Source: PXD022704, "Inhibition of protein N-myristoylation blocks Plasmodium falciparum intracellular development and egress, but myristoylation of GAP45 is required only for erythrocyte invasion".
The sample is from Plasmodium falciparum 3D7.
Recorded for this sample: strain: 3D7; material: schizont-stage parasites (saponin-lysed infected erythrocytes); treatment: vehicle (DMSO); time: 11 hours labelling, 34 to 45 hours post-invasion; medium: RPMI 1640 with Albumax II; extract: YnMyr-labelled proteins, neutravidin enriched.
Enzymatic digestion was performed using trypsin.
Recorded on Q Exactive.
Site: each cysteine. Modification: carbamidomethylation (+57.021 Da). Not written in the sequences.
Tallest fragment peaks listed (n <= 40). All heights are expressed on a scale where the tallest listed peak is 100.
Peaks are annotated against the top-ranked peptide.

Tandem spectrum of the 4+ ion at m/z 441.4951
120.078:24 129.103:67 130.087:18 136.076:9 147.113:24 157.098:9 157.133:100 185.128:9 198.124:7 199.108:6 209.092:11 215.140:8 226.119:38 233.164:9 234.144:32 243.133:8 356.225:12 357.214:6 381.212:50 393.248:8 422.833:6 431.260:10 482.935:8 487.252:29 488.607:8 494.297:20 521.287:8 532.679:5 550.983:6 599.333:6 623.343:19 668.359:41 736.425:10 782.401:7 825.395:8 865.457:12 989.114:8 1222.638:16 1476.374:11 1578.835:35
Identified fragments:
m/z 147.113: y1
m/z 234.144: y2
m/z 381.212: y3
m/z 494.297: y4
m/z 623.343: y5
m/z 736.425: y6
m/z 865.457: y7
m/z 1222.638: y10
m/z 668.359: y11^2
m/z 488.607: y12^3
m/z 1578.835: y13
m/z 185.128: b2
m/z 129.103: y1-H2O
m/z 130.087: y1-NH3
m/z 157.133: a2
m/z 215.140: internal EI-CO
m/z 243.133: internal EI
m/z 357.214: internal IDK
m/z 120.078: Imm-F
Peptide call: AIDKINDKEIEIFSK (confidence 0.99)
PTMs: none
Elemental formula: C79H131N19O26
Calculated mass: 1761.9513 Da
Precursor error: +0.0 ppm
Explained intensity: 70%
Bond coverage: 11 of 14
Source protein: Glycerol-3-phosphate dehydrogenase (PF3D7_0306400, O97245)
Residues: 265-279
Residues the ladder does not order: A1-I2, N6-K8